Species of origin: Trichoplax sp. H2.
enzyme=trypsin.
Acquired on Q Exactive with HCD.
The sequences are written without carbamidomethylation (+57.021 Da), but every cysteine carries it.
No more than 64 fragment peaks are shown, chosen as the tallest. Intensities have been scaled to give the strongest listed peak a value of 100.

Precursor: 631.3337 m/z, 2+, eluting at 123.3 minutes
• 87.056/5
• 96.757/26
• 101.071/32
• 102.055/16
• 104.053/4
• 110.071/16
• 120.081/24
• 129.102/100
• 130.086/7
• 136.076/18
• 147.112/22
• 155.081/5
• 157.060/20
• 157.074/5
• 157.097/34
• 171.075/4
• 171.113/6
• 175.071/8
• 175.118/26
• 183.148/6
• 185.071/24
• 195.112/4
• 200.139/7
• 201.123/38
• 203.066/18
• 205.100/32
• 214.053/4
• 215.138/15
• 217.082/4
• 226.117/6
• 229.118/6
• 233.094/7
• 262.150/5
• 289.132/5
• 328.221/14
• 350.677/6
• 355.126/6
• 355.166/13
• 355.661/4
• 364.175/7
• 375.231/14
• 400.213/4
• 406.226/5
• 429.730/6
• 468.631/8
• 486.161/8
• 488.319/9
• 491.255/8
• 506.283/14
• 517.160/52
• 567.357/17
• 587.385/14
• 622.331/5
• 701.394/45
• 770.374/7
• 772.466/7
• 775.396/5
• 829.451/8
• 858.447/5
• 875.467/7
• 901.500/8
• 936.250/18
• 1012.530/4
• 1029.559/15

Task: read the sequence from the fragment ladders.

Precursor m/z 631.3337 at 2+ works out to 1260.653 Da neutral mass.

y ions read from the C-terminal end; the starting point is water plus a proton (19.018):
y1 175.118: +156.100 = R
y2 262.150: +87.032 = S
y3 375.231: +113.081 = L/I
y4 488.319: +113.088 = L/I
y5 587.385: +99.066 = V
y7 772.466: +185.081 = perhaps A + N, or G + Q (order unknown)
y8 901.500: +129.034 = E
y9 1029.559: +128.059 = Q
Spacing between the final y ion and MH+: 232.10 = perhaps M + T (order unknown)

What the steps support is [gap 232.10]QE[gap 185.081]VLLSR; they leave the rest open. I and L are not distinguished.

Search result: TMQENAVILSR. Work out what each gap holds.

232.10 Da is TM, whose residues add up to 232.088.
185.081 Da is NA, whose residues add up to 185.080.
Total: 1260.650 Da calculated, 1260.653 Da from the precursor.

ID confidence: 0.99
Ion assignments: 175.12 y1 | 262.15 y2 | 375.23 y3 | 488.32 y4 | 587.39 y5 | 772.47 y7 | 901.50 y8 | 1029.56 y9 | 233.09 b2 | 1012.53 y9-NH3 | 506.28 y9-H2O^2 | 205.10 a2 | 622.33 p-H2O^2 | 87.06 N immonium | 101.07 Q immonium | 102.06 E immonium | 104.05 M immonium